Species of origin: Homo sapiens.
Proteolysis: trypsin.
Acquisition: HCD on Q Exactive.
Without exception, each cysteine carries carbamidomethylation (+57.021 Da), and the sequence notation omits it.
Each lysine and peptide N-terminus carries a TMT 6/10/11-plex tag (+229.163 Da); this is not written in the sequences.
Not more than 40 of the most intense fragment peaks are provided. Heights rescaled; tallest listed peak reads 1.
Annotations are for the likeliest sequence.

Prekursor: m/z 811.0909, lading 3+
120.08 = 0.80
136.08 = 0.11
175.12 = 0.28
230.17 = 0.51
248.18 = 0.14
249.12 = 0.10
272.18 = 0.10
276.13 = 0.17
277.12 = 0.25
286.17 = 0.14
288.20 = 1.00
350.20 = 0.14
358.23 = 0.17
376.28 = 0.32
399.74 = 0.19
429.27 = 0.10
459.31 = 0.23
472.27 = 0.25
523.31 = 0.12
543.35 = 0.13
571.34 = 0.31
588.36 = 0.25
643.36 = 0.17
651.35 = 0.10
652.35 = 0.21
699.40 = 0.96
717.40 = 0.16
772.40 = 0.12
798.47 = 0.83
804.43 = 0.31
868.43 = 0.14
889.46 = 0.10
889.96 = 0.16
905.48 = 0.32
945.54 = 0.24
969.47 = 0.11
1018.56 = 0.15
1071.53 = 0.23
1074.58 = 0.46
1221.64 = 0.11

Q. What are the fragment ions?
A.
  376.28 y1 +K
  523.31 y2 +M(ox)
  652.35 y3 +E
  868.43 y5 +SE
  969.47 y6 +T
  358.23 b1 +Q
  472.27 b2 +N
  571.34 b3 +V
  699.40 b4 +Q
  798.47 b5 +V
  945.54 b6 +F
  1074.58 b7 +E
  1221.64 b8 +F
  459.31 y2-CH4SO
  588.36 y3-CH4SO
  717.40 y4-CH4SO
  804.43 y5-CH4SO
  905.48 y6-CH4SO
  1018.56 y7-CH4SO
  543.35 a3
  249.12 int FE-CO
  276.13 int FQ
  277.12 int FE
  120.08 imm(F)
  230.17 cleaved tag

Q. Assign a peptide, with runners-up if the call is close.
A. QNVQVFEFQLTSEEM(ox)K
P(correct): 0.99

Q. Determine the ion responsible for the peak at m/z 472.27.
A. The signal at m/z 472.27 corresponds to b2, namely the first 2 residues (QN), charge 1+.

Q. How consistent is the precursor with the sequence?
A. The error is +0.1 ppm relative to the theoretical m/z of 811.0908.